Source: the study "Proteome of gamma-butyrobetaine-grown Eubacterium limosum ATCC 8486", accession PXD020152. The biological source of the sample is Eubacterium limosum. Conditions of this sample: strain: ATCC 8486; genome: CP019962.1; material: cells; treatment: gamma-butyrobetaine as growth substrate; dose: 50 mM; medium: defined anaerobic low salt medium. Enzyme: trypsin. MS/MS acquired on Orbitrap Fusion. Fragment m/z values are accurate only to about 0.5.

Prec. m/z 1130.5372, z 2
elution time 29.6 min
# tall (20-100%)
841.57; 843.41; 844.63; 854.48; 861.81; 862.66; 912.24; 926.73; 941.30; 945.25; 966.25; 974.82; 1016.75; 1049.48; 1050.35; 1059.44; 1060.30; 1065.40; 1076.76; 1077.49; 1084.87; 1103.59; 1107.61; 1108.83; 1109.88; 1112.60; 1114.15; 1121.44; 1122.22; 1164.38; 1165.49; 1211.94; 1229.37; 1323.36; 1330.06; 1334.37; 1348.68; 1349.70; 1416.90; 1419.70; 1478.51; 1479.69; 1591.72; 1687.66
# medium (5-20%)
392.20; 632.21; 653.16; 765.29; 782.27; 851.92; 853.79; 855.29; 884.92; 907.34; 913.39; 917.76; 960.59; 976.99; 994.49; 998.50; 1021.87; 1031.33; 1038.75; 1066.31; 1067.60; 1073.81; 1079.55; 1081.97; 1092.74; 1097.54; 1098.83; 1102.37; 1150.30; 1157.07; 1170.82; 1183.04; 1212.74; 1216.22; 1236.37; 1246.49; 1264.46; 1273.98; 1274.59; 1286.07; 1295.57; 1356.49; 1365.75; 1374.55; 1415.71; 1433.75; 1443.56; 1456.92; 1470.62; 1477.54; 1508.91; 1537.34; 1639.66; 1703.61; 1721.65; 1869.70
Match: AAGINIELSQVDHAGYNDMNK
P(correct): 99%
Also possible: none close
Explained intensity: 30%
Stretches of unproven order: G3-E7, S9-V11, G15-Y16, N17-D18, M19-K21
Identified fragments:
* 392.20 = y3 +MNK
* 912.24 = y8
* 1049.48 = y9 +H
* 1164.38 = y10 +D
* 1478.51 = y13 +SQV
* 1591.72 = y14 +L
* 1059.44 = y19(2+)
* 782.27 = b8
* 1348.68 = b13
* 1419.70 = b14 +A
* 1639.66 = b16 +GY
* 1246.49 = y11-NH3
* 1374.55 = y12-NH3
* 765.29 = b8-NH3
* 1079.55 = b11-NH3
* 841.57 = y7 or a9
* 1031.33 = y18(2+) or y9-H2O
* 1121.44 = precursor-H2O(2+)
* 913.39 = y8 iso1
* 1050.35 = y9 iso1
* 1165.49 = y10 iso1
* 1349.70 = b13 iso1
* 1479.69 = y13 iso1